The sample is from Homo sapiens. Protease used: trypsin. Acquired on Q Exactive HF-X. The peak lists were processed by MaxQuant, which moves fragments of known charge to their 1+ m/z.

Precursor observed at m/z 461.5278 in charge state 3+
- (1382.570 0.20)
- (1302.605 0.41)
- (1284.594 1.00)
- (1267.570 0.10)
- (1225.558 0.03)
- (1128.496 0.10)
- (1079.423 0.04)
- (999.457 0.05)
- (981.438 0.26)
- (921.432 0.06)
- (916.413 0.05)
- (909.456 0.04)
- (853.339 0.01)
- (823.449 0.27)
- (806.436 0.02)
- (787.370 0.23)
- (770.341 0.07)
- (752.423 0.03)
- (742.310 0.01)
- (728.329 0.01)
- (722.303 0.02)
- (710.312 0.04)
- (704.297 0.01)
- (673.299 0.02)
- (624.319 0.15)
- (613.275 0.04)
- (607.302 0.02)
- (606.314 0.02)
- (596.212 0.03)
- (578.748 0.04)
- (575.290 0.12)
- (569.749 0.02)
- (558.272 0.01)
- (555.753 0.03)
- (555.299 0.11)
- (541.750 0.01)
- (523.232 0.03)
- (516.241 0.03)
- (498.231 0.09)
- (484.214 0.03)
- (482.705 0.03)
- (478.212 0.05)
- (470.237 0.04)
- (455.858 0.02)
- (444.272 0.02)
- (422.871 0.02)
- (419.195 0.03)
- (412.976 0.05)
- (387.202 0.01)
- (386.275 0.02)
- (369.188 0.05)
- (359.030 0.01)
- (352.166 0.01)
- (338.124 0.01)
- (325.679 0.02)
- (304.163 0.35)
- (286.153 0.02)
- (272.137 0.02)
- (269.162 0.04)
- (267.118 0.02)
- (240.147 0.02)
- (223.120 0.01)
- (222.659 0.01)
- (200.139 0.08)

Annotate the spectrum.
304.163 [y2 +ER] | 419.195 [y3 +D] | 575.290 [y4 +R] | 787.370 [y6 +PD] | 916.413 [y7 +E] | 523.232 [y8++ +E] | 338.124 [b2 +RT(+79.97)] | 596.212 [b4 +EE] | 482.705 [b7++ +PDR] | 1079.423 [b8 +D] | 286.153 [y2-H2O] | 558.272 [y4-NH3] | 673.299 [y5-NH3] | 770.341 [y6-NH3] | 1128.496 [y9-H3PO4] | 240.147 [b2-H3PO4] | 369.188 [b3-H3PO4] | 498.231 [b4-H3PO4] | 710.312 [b6-H3PO4] | 981.438 [b8-H3PO4] | 555.753 [b9-H3PO4++] | 455.858 [precursor-NH3+++] | 1382.570 [precursor] | 484.214 [int PDRD]

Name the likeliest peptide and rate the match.
RT(+79.97)EEPDRDER (very strong)

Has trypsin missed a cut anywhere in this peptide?
Number missed: 2, directly after R1 and R7.

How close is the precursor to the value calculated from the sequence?
The theoretical m/z is 461.5281, which gives an error of -0.6 ppm.

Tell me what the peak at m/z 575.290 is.
The signal at m/z 575.290 is annotated y4: the last 4 residues (RDER), charge 1+.